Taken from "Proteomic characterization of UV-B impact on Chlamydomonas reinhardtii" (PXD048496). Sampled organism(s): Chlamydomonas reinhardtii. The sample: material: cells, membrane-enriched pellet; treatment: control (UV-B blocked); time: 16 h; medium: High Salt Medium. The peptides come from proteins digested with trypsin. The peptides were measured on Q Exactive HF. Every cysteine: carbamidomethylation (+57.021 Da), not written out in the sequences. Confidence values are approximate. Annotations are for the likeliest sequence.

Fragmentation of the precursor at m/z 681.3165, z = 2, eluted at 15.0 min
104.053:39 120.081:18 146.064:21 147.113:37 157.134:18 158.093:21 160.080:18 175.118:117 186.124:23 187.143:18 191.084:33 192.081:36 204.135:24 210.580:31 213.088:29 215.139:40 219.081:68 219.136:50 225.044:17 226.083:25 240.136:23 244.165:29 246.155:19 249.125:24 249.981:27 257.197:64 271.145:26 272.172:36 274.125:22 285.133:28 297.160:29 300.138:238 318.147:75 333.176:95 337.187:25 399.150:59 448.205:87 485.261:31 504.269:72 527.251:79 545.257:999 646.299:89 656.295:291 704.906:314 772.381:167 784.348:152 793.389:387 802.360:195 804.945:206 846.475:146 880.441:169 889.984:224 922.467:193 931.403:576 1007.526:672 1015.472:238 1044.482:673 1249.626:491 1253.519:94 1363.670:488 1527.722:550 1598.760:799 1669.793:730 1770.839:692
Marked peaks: 147.113 [y1]; 333.176 [y3]; 448.205 [y4]; 545.257 [y5]; 802.360 [y7]; 931.403 [y8]; 1044.482 [y9]; 219.081 [b2]; 318.147 [b3]; 527.251 [y5-H2O]; 656.295 [y6-NH3]; 784.348 [y7-H2O]; 300.138 [b3-H2O]; 191.084 [a2]; 399.150 [internal PN(+0.98)GE]; 104.053 [immonium M]
Ranking:
#1 MSVIEEQPN(+0.98)GEK | 0.98
Modified residues: deamidation on N9; Formula: C56H92N14O23S; Calculated monoisotopic mass: 1360.6180 Da; Precursor mass error: +0.3 ppm; Share of listed intensity explained: 33%; Bonds covered: 8 of 11; Order not fixed by the main ion series: M1-S2, E6-Q7, G10-E11